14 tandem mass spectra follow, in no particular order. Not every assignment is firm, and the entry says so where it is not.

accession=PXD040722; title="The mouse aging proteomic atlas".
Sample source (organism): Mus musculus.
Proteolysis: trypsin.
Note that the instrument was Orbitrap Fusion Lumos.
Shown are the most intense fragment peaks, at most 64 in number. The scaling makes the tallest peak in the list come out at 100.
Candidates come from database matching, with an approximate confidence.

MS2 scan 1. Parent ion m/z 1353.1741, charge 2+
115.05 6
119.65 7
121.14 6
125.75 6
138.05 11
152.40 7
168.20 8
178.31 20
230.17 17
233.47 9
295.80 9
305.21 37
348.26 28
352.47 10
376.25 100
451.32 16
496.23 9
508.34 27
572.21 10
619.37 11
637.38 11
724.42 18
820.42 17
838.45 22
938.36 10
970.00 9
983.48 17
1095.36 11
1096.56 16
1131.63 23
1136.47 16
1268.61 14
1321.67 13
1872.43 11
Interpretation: (tmtpro)-APEW(diox)YIGDQNPM(ox)LNSEGK(tmtpro) (70%); (tmtpro)-APEW(diox)YIGDQNP(ox)MLNSEGK(tmtpro) (20%)
These differ only in where the modification sits.
Matched peaks (top candidate):
- 305.21: tag ion
- 348.26: a1
- 376.25: b1
- 451.32: y1
- 508.34: y2
- 619.37: y3-H2O
- 637.38: y3
- 724.42: y4
- 820.42: b4
- 838.45: y5
- 983.48: b5
- 1096.56: b6
- 1131.63: y8-CH4SO
- 1268.61: b8

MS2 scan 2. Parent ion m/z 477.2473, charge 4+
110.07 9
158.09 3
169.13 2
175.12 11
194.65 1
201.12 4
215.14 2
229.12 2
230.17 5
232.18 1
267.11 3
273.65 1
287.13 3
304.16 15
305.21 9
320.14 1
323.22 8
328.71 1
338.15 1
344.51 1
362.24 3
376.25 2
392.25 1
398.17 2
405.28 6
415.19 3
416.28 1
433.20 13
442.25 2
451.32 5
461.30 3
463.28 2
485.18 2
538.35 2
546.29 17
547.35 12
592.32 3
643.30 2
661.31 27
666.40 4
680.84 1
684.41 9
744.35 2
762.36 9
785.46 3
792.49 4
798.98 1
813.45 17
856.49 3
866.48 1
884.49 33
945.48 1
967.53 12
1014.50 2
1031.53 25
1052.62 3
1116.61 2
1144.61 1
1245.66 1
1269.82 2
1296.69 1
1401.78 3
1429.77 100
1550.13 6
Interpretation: NK(tmtpro)HEAM(ox)ITDLEER (99%)
PTMs: a TMTpro tag on K2 and oxidation on M6
Error: +0.7 ppm
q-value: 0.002
Stretches of unproven order: N1-K2
Matched peaks:
- 110.07: immonium H
- 158.09: y1-NH3
- 175.12: y1
- 201.12: int. DL-CO
- 215.14: int. IT
- 229.12: int. DL
- 267.11: int. HE
- 273.65: y4^2
- 287.13: y2-NH3
- 304.16: y2
- 305.21: tag ion
- 320.14: int. HEA-H2O
- 338.15: int. HEA
- 344.51: b6^3
- 415.19: y3-H2O
- 433.20: y3
- 485.18: int. HEAM(ox)
- 546.29: y4
- 547.35: b2
- 643.30: y5-H2O
- 661.31: y5
- 666.40: b3-H2O
- 680.84: b9^2
- 684.41: b3
- 744.35: y6-H2O
- 762.36: y6
- 785.46: a4
- 813.45: b4
- 856.49: a5
- 866.48: b5-H2O
- 884.49: b5
- 967.53: b6-CH4SO
- 1014.50: b6-NH3
- 1031.53: b6
- 1116.61: a7
- 1144.61: b7
- 1245.66: b8
- 1296.69: b9-CH4SO

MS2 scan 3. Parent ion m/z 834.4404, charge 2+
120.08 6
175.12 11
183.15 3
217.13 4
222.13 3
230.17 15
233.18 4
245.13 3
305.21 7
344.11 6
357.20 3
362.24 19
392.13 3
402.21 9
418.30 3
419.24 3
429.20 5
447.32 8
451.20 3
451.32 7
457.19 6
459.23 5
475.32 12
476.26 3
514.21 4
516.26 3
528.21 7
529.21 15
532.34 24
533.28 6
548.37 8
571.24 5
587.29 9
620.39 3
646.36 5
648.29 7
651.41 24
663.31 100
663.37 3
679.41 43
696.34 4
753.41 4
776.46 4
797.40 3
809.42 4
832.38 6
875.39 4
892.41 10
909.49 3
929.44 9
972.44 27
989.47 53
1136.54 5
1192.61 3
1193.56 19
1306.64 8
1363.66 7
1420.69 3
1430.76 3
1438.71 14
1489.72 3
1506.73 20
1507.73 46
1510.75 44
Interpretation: [+304.2071]-GLGFPPC[+45.9877]LGGPFR (90%)
Matched peaks:
- 120.08: immonium F
- 175.12: y1
- 217.13: int. FP-CO
- 245.13: int. FP
- 305.21: tag ion
- 344.11: int. PPC[+45.9877]
- 362.24: b1
- 402.21: y3-NH3
- 419.24: y3
- 447.32: a2
- 457.19: int. PPC[+45.9877]L
- 459.23: y4-NH3
- 475.32: b2
- 476.26: y4
- 514.21: int. PPC[+45.9877]LG
- 516.26: y5-NH3
- 532.34: b3
- 533.28: y5
- 571.24: int. PPC[+45.9877]LGG
- 646.36: y6
- 651.41: a4
- 679.41: b4
- 776.46: b5
- 875.39: y8-NH3
- 892.41: y8
- 972.44: y9-NH3
- 989.47: y9
- 1136.54: y10
- 1192.61: b9
- 1193.56: y11
- 1306.64: y12

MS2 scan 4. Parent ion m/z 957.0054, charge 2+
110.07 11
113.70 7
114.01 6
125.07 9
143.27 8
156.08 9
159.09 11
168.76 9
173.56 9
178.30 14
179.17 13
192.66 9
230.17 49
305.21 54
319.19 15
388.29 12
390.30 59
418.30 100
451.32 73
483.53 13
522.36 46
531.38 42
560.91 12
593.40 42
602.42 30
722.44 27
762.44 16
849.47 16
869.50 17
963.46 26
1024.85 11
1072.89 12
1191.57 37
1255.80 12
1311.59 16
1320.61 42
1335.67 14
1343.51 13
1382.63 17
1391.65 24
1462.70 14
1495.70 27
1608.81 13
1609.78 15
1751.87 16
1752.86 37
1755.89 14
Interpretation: [+304.2071]-ILAC[+45.9877]D[-18.0106]DLDEAAK[+304.2071] (20%); [+304.2071]-ILAC[+45.9877]DD[-18.0106]LDEAAK[+304.2071] (20%)
These differ only in where the modification sits.
Matched peaks (top candidate):
- 305.21: tag ion
- 390.30: a1
- 418.30: b1
- 451.32: y1
- 522.36: y2
- 531.38: b2
- 593.40: y3
- 602.42: b3
- 722.44: y4
- 963.46: b6
- 1191.57: b8
- 1311.59: y9
- 1320.61: b9
- 1382.63: y10
- 1391.65: b10
- 1462.70: b11
- 1495.70: y11

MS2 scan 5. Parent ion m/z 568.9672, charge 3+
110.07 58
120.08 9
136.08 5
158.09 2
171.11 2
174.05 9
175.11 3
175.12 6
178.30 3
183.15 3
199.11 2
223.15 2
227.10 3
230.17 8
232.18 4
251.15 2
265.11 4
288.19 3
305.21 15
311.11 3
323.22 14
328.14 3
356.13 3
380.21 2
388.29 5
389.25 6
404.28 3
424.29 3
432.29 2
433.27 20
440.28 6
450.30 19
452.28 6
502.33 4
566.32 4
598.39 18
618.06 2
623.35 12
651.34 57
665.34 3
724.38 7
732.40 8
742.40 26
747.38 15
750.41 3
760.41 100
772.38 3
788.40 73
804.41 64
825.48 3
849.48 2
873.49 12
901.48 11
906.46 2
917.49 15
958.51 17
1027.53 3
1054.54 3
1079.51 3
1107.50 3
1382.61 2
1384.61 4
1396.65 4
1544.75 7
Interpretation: [+304.2071]-QW[+31.9898]HLGC[+45.9877]FK[+304.2071] (40%)
Matched peaks:
- 110.07: immonium H
- 120.08: immonium F
- 171.11: int. LG
- 223.15: int. HL-CO
- 251.15: int. HL
- 305.21: tag ion
- 328.14: int. W[+31.9898]H-CO
- 356.13: int. W[+31.9898]H
- 433.27: b1
- 598.39: y2
- 623.35: a2
- 651.34: b2
- 747.38: y3
- 760.41: a3
- 788.40: b3
- 804.41: y4
- 873.49: a4
- 901.48: b4
- 917.49: y5
- 958.51: b5
- 1054.54: y6
- 1079.51: a6
- 1107.50: b6

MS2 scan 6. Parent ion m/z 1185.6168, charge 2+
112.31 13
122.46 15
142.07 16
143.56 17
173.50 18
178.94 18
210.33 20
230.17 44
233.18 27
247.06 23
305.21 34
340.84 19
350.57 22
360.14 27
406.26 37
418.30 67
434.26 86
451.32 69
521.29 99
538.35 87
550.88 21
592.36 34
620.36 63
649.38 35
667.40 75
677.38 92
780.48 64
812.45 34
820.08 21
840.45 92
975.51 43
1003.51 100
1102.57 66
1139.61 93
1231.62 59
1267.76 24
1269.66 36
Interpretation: [+304.2071]-ESVGYYVEPC[+45.9877]IIESK[+304.2071] (90%)
Matched peaks:
- 247.06: int. PC[+45.9877]
- 305.21: tag ion
- 360.14: int. PC[+45.9877]I
- 406.26: a1
- 434.26: b1
- 451.32: y1
- 521.29: b2
- 538.35: y2
- 592.36: a3
- 620.36: b3
- 649.38: y3-H2O
- 667.40: y3
- 677.38: b4
- 780.48: y4
- 812.45: a5
- 840.45: b5
- 975.51: a6
- 1003.51: b6
- 1102.57: b7
- 1139.61: y7
- 1231.62: b8

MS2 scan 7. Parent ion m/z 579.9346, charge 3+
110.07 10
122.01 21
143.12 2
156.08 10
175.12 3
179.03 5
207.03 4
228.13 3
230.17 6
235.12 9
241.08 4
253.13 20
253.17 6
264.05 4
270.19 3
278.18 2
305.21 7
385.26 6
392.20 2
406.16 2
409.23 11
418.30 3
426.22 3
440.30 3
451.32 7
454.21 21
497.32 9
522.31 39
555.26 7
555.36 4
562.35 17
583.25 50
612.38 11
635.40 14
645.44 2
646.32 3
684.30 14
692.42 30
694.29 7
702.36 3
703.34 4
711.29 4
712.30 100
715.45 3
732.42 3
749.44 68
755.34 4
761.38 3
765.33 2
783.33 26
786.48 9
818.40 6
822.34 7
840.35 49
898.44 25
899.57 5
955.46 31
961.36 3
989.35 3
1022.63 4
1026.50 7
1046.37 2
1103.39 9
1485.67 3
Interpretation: [+304.2071]-C[+45.9877]EEAGC[+45.9877]GGLLRPH (90%)
Matched peaks:
- 110.07: immonium H
- 156.08: y1
- 179.03: int. GC[+45.9877]-CO
- 207.03: int. GC[+45.9877]
- 228.13: int. GGL
- 235.12: y2-H2O
- 253.13: y2
- 264.05: int. GC[+45.9877]G
- 270.19: int. LR
- 305.21: tag ion
- 392.20: y3-NH3
- 409.23: y3
- 426.22: a1
- 440.30: int. GLLR
- 454.21: b1
- 522.31: y4
- 555.26: a2
- 583.25: b2
- 635.40: y5
- 684.30: a3
- 692.42: y6
- 694.29: b3-H2O
- 712.30: b3
- 732.42: y7-NH3
- 749.44: y7
- 755.34: a4
- 765.33: b4-H2O
- 783.33: b4
- 822.34: b5-H2O
- 840.35: b5
- 898.44: y8
- 955.46: y9
- 961.36: a6
- 989.35: b6
- 1026.50: y10
- 1046.37: b7
- 1103.39: b8
- 1485.67: b11

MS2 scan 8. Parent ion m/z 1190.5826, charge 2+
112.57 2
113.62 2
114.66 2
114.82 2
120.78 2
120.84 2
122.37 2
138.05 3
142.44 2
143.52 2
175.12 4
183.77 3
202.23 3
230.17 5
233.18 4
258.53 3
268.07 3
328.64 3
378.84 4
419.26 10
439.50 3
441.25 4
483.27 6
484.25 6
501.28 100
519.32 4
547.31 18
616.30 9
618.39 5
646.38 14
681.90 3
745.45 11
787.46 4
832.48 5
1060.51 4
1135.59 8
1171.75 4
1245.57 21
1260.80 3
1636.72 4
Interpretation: (tmtpro)-NQVVSSTN(deam)GELNTDDPTAGR (90%)
PTMs: a TMTpro tag on the N-terminus and deamidation on N8
Error: +1.3 ppm
Stretches of unproven order: S6-N8, G9-D14, P16-G19
Matched peaks:
- 175.12: y1
- 419.26: b1
- 483.27: y5-H2O
- 484.25: y5-NH3
- 501.28: y5
- 519.32: a2
- 547.31: b2
- 616.30: y6
- 618.39: a3
- 646.38: b3
- 745.45: b4
- 832.48: b5
- 1135.59: b8
- 1245.57: y12

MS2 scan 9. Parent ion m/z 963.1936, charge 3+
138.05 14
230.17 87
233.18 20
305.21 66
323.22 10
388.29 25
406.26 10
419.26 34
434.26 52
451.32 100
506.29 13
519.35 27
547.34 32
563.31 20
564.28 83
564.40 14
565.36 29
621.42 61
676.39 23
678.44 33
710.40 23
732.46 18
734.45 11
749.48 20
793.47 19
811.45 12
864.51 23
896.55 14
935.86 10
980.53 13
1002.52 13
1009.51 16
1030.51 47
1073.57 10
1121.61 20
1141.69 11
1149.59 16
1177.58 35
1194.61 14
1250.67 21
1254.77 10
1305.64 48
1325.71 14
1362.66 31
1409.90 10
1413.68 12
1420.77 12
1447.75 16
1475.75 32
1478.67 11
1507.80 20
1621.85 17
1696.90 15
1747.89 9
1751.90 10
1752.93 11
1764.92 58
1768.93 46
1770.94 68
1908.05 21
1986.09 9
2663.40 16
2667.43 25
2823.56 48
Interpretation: (tmtpro)-EIYTM(ox)DSTTDIK(tmtpro)ADINK(tmtpro) with an M+1 precursor (99%)
PTMs: a TMTpro tag on the N-terminus, oxidation on M5, a TMTpro tag on K12 and a TMTpro tag on K17
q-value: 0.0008
Stretches of unproven order: M5-D10, I11-K12
Matched peaks:
- 305.21: tag ion
- 406.26: a1
- 434.26: b1
- 451.32: y1
- 519.35: a2
- 547.34: b2
- 565.36: y2
- 678.44: y3
- 710.40: b3
- 732.46: int. DIK(tmtpro)A
- 793.47: y4
- 811.45: b4
- 864.51: y5
- 1009.51: b6-CH4SO
- 1409.90: y7
- 1413.68: b10-CH4SO

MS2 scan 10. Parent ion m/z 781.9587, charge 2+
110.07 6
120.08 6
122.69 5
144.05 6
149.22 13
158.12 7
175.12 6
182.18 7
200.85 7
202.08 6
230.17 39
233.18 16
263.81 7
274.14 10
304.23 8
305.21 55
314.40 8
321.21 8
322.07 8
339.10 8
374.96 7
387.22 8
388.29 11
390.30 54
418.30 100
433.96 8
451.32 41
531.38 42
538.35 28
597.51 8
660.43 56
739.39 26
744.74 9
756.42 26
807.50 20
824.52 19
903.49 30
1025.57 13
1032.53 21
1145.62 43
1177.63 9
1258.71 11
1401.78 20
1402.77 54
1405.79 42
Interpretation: (tmtpro)-ILEFW(diox)SK(tmtpro) (90%)
PTMs: a TMTpro tag on the N-terminus, dioxidation on W5 and a TMTpro tag on K7
Error: +1.7 ppm
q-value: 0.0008
Stretches of unproven order: none
Matched peaks:
- 120.08: immonium F
- 305.21: tag ion
- 390.30: a1
- 418.30: b1
- 451.32: y1
- 531.38: b2
- 538.35: y2
- 660.43: b3
- 739.39: y3-NH3
- 756.42: y3
- 807.50: b4
- 903.49: y4
- 1025.57: b5
- 1032.53: y5
- 1145.62: y6

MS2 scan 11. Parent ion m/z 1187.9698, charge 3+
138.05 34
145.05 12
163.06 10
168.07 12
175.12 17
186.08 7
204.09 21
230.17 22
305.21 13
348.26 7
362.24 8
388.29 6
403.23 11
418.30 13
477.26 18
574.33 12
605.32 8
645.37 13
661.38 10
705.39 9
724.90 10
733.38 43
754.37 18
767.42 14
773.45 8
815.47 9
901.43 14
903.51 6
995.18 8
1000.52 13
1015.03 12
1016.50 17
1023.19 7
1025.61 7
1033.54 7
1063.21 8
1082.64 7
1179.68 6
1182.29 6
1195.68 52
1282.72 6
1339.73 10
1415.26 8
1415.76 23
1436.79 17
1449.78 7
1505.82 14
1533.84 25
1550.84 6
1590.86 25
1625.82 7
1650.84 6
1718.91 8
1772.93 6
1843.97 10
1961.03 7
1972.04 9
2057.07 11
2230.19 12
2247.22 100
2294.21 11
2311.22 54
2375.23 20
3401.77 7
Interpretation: (tmtpro)-GDAGQPGEK(tmtpro)GPP(ox)GAQGPPGSP(ox)GPLGIAGLTGAR (70%)
Matched peaks:
- 175.12: y1
- 305.21: tag ion
- 362.24: b1
- 477.26: b2
- 574.33: y6
- 605.32: b4
- 645.37: y7
- 705.39: a5
- 724.90: b9^2
- 733.38: b5
- 767.42: y17^2
- 773.45: int. PGEK(tmtpro)G
- 815.47: y9
- 1015.03: b16^2
- 1016.50: b8
- 1025.61: y11
- 1082.64: y12
- 1182.29: precursor-NH3^3
- 1195.68: y13
- 1282.72: y14
- 1339.73: y15
- 1415.26: y28^2
- 1415.76: y28^2 M+1
- 1436.79: y16
- 1505.82: b10
- 1533.84: y17
- 1590.86: y18
- 1718.91: y19
- 1772.93: b13
- 1843.97: b14
- 1972.04: b15
- 2057.07: y23

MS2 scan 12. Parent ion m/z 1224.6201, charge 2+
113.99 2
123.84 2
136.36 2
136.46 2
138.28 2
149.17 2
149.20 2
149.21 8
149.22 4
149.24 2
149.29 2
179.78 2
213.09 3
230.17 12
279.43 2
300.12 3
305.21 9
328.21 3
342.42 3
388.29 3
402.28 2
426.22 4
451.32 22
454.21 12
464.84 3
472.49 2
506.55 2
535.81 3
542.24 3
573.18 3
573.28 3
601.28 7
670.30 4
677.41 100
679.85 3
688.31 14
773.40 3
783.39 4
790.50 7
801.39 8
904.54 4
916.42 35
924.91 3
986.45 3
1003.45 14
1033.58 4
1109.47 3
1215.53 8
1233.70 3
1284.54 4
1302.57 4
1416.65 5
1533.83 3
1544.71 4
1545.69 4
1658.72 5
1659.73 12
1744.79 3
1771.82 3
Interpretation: [+304.2071]-C[+45.9877]FSIDSPDSLENIPEK[+304.2071] (90%)
Matched peaks:
- 213.09: int. PD
- 300.12: int. DSP
- 305.21: tag ion
- 426.22: a1
- 451.32: y1
- 454.21: b1
- 542.24: int. PDSLE
- 573.28: a2
- 601.28: b2
- 670.30: b3-H2O
- 677.41: y3
- 688.31: b3
- 773.40: a4
- 783.39: b4-H2O
- 790.50: y4
- 801.39: b4
- 904.54: y5
- 916.42: b5
- 1003.45: b6
- 1033.58: y6
- 1215.53: b8
- 1233.70: y8
- 1302.57: b9
- 1658.72: b12
- 1771.82: b13

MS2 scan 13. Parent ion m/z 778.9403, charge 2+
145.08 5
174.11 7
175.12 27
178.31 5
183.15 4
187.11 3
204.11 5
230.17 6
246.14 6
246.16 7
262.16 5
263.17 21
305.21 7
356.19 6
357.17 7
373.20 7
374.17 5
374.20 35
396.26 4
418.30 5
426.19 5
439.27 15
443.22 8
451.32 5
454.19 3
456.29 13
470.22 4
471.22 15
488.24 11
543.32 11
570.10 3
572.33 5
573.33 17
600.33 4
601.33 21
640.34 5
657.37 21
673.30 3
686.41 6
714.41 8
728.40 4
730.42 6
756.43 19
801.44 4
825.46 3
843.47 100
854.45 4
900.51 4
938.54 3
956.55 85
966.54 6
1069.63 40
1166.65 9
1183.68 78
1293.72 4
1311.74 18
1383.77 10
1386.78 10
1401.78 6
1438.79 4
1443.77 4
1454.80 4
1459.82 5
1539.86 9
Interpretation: unidentified

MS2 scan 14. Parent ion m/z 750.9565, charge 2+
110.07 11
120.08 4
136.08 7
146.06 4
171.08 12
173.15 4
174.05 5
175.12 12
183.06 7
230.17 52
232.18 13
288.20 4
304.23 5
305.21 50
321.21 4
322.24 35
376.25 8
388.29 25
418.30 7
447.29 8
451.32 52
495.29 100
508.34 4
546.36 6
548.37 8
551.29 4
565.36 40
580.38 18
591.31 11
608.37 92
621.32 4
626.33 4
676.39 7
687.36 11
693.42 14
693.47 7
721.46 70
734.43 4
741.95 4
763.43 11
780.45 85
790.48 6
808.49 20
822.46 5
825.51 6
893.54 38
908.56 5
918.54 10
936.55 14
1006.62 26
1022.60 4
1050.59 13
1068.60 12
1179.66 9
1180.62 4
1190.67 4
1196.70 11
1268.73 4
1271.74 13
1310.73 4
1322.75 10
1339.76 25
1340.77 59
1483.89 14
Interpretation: (tmtpro)-W(kyn)LISQNK(tmtpro) (90%)
PTMs: a TMTpro tag on the N-terminus, oxidation to kynurenine on W1 and a TMTpro tag on K7
Error: +1.8 ppm
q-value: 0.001
Stretches of unproven order: none
Matched peaks:
- 305.21: tag ion
- 451.32: y1
- 495.29: b1
- 565.36: y2
- 580.38: a2
- 608.37: b2
- 676.39: y3-NH3
- 693.42: y3
- 721.46: b3
- 741.95: precursor-H2O^2
- 763.43: y4-NH3
- 780.45: y4
- 790.48: b4-H2O
- 808.49: b4
- 893.54: y5
- 908.56: a5
- 918.54: b5-H2O
- 936.55: b5
- 1006.62: y6
- 1022.60: a6
- 1050.59: b6